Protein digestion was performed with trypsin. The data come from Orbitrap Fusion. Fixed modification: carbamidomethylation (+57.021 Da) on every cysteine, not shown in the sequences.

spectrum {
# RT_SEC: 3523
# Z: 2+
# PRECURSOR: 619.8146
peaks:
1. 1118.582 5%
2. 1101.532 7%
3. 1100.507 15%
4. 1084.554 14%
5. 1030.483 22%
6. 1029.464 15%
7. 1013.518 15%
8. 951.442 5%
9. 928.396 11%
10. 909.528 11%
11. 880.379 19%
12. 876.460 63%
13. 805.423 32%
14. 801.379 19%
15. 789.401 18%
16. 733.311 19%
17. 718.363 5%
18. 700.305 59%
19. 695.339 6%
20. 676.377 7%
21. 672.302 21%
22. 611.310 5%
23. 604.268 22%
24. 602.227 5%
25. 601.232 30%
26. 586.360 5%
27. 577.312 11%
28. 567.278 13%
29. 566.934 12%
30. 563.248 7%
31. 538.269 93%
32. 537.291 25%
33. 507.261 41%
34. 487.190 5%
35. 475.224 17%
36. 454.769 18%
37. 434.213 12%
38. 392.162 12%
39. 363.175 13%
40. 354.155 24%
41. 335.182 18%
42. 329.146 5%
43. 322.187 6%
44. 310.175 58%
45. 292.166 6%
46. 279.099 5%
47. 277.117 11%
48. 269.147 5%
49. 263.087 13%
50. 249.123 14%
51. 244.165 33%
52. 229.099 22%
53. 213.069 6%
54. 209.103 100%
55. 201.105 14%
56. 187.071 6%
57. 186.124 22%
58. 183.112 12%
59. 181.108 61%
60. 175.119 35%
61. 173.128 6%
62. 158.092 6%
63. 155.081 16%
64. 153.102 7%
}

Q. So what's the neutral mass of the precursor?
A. 1237.615 Da. Working: subtract the proton mass 1.00728 from the m/z, then multiply by 2.

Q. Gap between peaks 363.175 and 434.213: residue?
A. It works out to 71.038, which fits alanine (A) (residue mass 71.037).

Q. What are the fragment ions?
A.
- 175.12: y1
- 577.31: y5
- 676.38: y6
- 805.42: y7
- 876.46: y8
- 1013.52: y9
- 507.26: y9++
- 1084.55: y10
- 155.08: b2
- 363.18: b4
- 434.21: b5
- 158.09: y1-NH3
- 335.18: a4
- 611.31: prec-NH3++

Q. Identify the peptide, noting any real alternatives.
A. GPAHAEVTGLMR
ID confidence: 0.90
Likely co-fragmented peptide: HAYDNVPMYK [z=2] - b2 209.10, y2 310.18, b4 487.19, y4 538.27, b5 601.23, b6 700.31, b8 928.40, y8 1029.46, y9 1100.51